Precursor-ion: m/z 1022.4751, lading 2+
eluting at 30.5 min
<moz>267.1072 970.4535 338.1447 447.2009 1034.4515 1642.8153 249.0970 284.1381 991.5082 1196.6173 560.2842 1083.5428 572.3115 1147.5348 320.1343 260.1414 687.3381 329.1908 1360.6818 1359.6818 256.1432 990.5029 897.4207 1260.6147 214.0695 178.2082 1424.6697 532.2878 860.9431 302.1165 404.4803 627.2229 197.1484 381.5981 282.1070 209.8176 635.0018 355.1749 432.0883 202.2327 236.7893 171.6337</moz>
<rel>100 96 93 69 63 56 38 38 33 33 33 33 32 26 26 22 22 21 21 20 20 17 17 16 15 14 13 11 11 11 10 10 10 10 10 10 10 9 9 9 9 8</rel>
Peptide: EHAPWYIIPADDKDM(ox)AR
Match probability: 0.90
Theoretical neutral mass: 2042.9520 Da | Share of listed intensity explained: 73% | Bonds covered: 5 of 16 | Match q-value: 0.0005 | Residues the ladder does not order: E1-H2, P4-Y6, P9-R17
Fragment ions: 249.0970 b2-H2O, 267.1072 b2, 320.1343 b3-H2O, 329.1908 y3-CH4SO, 338.1447 b3, 355.1749 internal-APW, 447.2009 internal-PWY, 560.2842 internal-PWYI, 572.3115 y5-CH4SO, 687.3381 y6-CH4SO, 897.4207 b7, 970.4535 y9-CH4SO, 1034.4515 y9, 1083.5428 y10-CH4SO, 1147.5348 y10, 1196.6173 y11-CH4SO, 1260.6147 y11, 1359.6818 y12-CH4SO, 1360.6818 y12-CH4SO 13C, 1642.8153 y14-CH4SO

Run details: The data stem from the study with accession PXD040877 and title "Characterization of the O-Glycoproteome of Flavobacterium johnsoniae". The sample was taken from Flavobacterium johnsoniae UW101. Sample conditions: strain: UW101; material: soluble fraction; extract: SDS-PAGE gel bands, trypsin digest. The digest was prepared with trypsin. The instrument used was Orbitrap Fusion Lumos.